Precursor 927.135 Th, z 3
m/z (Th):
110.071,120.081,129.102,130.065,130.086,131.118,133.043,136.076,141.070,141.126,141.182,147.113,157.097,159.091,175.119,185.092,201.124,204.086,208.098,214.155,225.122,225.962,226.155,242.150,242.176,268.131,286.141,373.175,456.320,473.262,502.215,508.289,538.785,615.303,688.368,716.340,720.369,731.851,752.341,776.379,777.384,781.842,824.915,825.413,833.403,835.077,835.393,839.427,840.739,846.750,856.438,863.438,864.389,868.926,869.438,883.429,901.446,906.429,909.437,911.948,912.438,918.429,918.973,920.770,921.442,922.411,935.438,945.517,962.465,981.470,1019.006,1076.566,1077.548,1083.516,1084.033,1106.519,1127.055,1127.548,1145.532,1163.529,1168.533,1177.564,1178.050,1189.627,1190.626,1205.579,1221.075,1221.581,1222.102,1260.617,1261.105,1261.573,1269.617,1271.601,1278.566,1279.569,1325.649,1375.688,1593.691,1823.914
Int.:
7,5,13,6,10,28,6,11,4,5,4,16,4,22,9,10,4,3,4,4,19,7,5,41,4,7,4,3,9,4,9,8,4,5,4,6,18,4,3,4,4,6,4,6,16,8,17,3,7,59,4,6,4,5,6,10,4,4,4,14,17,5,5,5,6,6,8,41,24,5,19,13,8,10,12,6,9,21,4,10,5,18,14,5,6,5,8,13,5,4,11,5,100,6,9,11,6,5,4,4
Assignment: IQPSTSELTSSGESWLMPKPDVYAR
Confidence in the match: 90%
Mods: none
Theoretical neutral mass: 2778.3534 Da
Bond coverage: 16 of 24
Order not shown by the fragments: I1-Q2, G12-S14, P18-K19, P20-D21, V22-A24
Annotation: 136.08 immonium Y; 157.10 internal PS-CO; 159.09 immonium W; 175.12 y1; 185.09 internal PS; 214.16 a2; 225.12 b2-NH3; 226.16 internal PK; 242.15 b2; 268.13 internal PST-H2O; 286.14 internal PST; 373.18 internal PSTS; 473.26 y8++; 502.22 internal PSTSE; 508.29 y4; 538.79 y9++; 615.30 internal PSTSEL; 688.37 y11++; 720.37 y6; 824.92 y14++; 825.41 y14++ 13C; 839.43 b8-NH3; 846.75 y23+++; 856.44 b8; 911.95 y16++; 921.44 precursor-NH3+++; 945.52 y8; 962.47 y17++; 1019.01 y18++; 1076.57 y9; 1083.52 y19++; 1127.06 y20++; 1127.55 b21-H2O++; 1177.56 y21++; 1189.63 y10; 1190.63 y10 13C; 1221.08 y22++; 1221.58 y22++ 13C; 1260.62 y23-H2O++; 1261.11 y23-NH3++; 1269.62 y23++
Likely co-fragmented peptide: STC[Carbamidomethyl]DDGSTC[Carbamidomethyl]C[Carbamidomethyl]QLLDGSWGC[Carbamidomethyl]C[Carbamidomethyl]PLVK, 3+, precursor 926.04. Ions: 147.11 y1; 456.32 y4; 776.38 y6; 833.40 y7; 1106.52 y9; 1163.53 y10; 1278.57 y11

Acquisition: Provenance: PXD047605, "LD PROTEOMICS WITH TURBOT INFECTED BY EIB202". The specimen is from Scophthalmus maximus. The sample: material: liver lipid droplets; time: 48 hours post-injection; treatment: PBS injection (control). Protein cleavage by trypsin. The peptide ions were fragmented by HCD; the mass spectrometer was Q Exactive HF.